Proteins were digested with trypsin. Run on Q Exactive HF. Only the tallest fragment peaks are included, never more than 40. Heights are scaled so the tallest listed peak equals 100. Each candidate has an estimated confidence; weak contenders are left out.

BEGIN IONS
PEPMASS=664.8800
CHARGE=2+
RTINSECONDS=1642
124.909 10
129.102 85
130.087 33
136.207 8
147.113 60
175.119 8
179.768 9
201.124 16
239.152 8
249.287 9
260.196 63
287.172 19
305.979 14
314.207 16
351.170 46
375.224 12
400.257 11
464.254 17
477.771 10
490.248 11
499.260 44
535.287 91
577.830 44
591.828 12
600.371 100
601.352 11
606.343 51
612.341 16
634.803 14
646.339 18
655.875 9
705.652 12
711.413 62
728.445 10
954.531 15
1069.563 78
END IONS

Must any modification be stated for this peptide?
No, there is none to report.

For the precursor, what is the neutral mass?
1327.745 Da, where the mass equals 2 times (m/z − 1.00728).

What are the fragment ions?
129.102 is y1-H2O+, 130.087 is y1-NH3+, 147.113 is y1+, 239.152 is b2-NH3+, 260.196 is y2+, 375.224 is y3+, 464.254 is y8-H2O++, 477.771 is b8++, 490.248 is y4+, 499.260 is b4+, 535.287 is b9++, 591.828 is b10++, 606.343 is y10-H2O++, 612.341 is b5+, 655.875 is precursor-H2O++, 711.413 is b6+, 954.531 is b8+, 1069.563 is b9+

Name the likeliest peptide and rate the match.
VRQDLVKDDIK
Conf.: 0.99
Also possible: -

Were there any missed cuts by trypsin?
2, C-terminal to R2 and K7.

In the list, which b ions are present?
b4, b5, b6, b8, b9 and b10.